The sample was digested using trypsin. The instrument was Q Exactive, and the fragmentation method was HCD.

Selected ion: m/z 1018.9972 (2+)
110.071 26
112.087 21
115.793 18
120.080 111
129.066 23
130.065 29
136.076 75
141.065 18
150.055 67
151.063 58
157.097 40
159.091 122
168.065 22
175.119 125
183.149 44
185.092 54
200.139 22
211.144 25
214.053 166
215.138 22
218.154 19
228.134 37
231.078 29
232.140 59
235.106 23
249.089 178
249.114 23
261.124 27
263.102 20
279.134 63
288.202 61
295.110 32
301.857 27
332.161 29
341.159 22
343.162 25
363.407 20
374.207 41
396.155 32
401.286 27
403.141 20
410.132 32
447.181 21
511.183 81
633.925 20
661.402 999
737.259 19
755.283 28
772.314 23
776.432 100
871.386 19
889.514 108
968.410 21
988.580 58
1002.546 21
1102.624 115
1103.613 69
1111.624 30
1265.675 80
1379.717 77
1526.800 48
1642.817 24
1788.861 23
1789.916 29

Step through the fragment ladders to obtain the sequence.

From precursor m/z 1018.9972 and charge 2+, the neutral mass comes to 2035.980 Da.

From a start of water plus a proton (19.018), the y ions read from the C-terminal end:
y1 175.119: +156.101 = R
y2 288.202: +113.083 = L/I
y3 401.286: +113.084 = L/I
y5 661.402: +260.116 = a mass that would fit L/I + M(+15.99), or P + Y
y6 776.432: +115.030 = D
y7 889.514: +113.082 = L/I
y8 988.580: +99.066 = V
y9 1102.624: +114.044 = N
y10 1265.675: +163.051 = Y
y11 1379.717: +114.042 = N
y12 1526.800: +147.083 = F
The last y ion falls 510.19 short of MH+, which corresponds to a gap of unknown composition

For the b series, read from the N-terminus and start from a proton (1.007):
b2 249.089: +248.082 = a mass that would fit M(+15.99) + T
b3 396.155: +147.066 = F
b4 511.183: +115.028 = D

Reading, N- to C-terminus: <gap 248.082>FDFNYNVLD<gap 260.116>LLR (unresolved stretches are given as masses). L stands for leucine or isoleucine, which have the same mass.

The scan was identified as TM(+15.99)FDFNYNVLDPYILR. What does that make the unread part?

248.082 = TM(+15.99) (calculated 248.083)
260.116 = PY (calculated 260.116)
Peptide mass: 2035.971 Da (calculated).

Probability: 0.99
Marked peaks:
112.087,R-NH3 immonium
120.080,F immonium
136.076,Y immonium
175.119,y1
185.092,b2-CH4SO
231.078,b2-H2O
235.106,int. FD-CO
249.089,b2
261.124,int. PY
263.102,int. FD
288.202,y2
295.110,int. M(+15.99)F
332.161,b3-CH4SO
374.207,int. PYI
396.155,b3
401.286,y3
511.183,b4
661.402,y5
776.432,y6
889.514,y7
988.580,y8
1102.624,y9
1265.675,y10
1379.717,y11
1526.800,y12